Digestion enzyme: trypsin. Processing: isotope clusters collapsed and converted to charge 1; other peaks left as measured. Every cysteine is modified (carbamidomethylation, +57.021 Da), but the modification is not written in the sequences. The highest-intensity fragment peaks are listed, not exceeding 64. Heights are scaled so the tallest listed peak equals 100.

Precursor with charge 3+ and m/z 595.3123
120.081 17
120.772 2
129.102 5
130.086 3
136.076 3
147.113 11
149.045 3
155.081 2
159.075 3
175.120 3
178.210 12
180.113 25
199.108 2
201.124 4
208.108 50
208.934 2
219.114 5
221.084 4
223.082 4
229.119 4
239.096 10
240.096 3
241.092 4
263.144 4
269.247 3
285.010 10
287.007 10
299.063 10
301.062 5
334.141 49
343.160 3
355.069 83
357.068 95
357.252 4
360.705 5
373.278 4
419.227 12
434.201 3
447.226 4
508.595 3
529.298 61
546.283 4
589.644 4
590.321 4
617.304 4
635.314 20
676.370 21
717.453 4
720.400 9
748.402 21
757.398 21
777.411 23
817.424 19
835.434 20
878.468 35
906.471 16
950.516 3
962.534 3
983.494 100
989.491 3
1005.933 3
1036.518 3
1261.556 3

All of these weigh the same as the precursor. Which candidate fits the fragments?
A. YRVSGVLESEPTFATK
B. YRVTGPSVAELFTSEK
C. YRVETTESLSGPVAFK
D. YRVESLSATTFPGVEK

Select D (YRVESLSATTFPGVEK). b and y ions matched to peaks: 1 for A, 1 for B, 1 for C and 10 for D.

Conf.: 99%
Fragment ions:
- y1, 147.113
- y5, 529.298
- y6, 676.370
- y7, 777.411
- y8, 878.468
- y10, 1036.518
- b5, 635.314
- b6, 748.402
- b7, 835.434
- b8, 906.471
- y1-H2O, 129.102
- y1-NH3, 130.086
- b5-H2O, 617.304
- b7-H2O, 817.424
- b9-H2O, 989.491
- a6, 720.400
- p-NH3(3+), 589.644
- internal TTFP, 447.226
- imm F, 120.081
- imm Y, 136.076